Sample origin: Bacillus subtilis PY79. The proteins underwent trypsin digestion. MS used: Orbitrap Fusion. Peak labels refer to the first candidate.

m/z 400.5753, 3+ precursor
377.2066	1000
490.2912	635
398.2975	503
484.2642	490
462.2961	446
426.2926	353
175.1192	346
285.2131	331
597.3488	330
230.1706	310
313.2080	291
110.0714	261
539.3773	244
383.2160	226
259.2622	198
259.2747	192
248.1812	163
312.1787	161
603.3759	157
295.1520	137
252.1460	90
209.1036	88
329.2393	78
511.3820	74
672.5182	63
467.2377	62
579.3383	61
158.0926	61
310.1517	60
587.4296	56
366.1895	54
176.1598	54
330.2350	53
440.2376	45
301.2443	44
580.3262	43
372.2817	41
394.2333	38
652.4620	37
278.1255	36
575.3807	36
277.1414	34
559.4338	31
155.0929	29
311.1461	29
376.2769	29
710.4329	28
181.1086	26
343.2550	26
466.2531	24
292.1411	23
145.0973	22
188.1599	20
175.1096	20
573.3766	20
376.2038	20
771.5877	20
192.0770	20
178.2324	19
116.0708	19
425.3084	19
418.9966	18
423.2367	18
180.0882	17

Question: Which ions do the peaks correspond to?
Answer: imm(H) at 110.0714, y1-NH3 at 158.0926, y1 at 175.1192, AH-CO internal at 181.1086, AH internal at 209.1036, cleaved tag at 230.1706, TAH-H2O internal at 292.1411, y2-NH3 at 295.1520, TAH internal at 310.1517, y2 at 312.1787, y3-NH3 at 366.1895, b1 at 377.2066, y3 at 383.2160, LTAH internal at 423.2367, b2-CH4SO at 426.2926, a2 at 462.2961, y4-H2O at 466.2531, y4-NH3 at 467.2377, y4 at 484.2642, b2 at 490.2912, b3-CH4SO at 539.3773, a3 at 575.3807, y5-H2O at 579.3383, y5-NH3 at 580.3262, y5 at 597.3488, b3 at 603.3759, b4-CH4SO at 652.4620, y6 at 710.4329

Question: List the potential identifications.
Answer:
  [TMT6plex]-M[Oxidation]ILLTAHR - near certain, 99%

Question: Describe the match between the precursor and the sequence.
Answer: The expected m/z is 400.5759, making the error -1.5 ppm.

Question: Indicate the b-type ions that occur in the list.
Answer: b1, b2 and b3.

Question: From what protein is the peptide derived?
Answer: UDP-N-acetylglucosamine 2-epimerase (mnaA, P39131), residues 201 to 208.

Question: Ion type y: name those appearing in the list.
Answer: y1, y2, y3, y4, y5 and y6.